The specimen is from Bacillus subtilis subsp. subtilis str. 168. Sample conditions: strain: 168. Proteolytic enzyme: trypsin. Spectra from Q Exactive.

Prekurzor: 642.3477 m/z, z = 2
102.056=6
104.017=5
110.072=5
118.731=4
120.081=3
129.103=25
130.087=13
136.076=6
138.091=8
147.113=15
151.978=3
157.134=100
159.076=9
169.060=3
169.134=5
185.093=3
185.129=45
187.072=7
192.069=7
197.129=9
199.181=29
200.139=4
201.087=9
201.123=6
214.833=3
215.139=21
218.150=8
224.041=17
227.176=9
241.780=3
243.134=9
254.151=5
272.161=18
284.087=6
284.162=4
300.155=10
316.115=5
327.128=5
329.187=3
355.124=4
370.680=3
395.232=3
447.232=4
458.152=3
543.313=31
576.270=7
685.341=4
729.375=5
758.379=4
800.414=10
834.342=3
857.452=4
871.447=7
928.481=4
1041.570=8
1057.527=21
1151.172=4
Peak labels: y1 +K (147.113), y5 (543.313), y7 +GE (729.375), y8 +A (800.414), y9 +A (871.447), y11 +GL (1041.570), b2 +EI (243.134), b3 +G (300.155), y1-H2O (129.103), y1-NH3 (130.087), b4-H2O (395.232), a1 (102.056), a2 (215.139), a3 (272.161)
Peptide call: EIGLAAGEPPTTK
Certainty: 99%
PTMs: none; Formula: C56H94N14O20; Precursor error: +3.1 ppm; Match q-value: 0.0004; Protein match: Flagellum-specific ATP synthase (fliI, P23445)